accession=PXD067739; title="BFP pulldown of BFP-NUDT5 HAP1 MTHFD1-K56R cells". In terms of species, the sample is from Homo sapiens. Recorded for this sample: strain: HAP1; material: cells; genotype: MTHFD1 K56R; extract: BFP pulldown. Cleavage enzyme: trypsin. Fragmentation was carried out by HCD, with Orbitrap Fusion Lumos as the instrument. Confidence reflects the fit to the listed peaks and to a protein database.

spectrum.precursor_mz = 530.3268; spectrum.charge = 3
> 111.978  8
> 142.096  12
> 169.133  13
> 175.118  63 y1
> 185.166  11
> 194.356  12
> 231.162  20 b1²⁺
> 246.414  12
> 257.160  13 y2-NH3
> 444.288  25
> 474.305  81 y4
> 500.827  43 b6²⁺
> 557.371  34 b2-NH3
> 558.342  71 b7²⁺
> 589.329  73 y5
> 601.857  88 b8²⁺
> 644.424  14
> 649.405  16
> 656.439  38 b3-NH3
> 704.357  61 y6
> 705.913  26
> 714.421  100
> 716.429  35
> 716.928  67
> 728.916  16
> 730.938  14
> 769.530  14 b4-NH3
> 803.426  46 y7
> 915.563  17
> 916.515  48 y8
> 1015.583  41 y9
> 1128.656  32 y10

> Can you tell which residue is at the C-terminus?
That is arginine (R).

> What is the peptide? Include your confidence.
#1 (tmtpro)-RIVLVDDSIVR, 0.99

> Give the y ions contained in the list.
y1, y4, y5, y6, y7, y8, y9 and y10.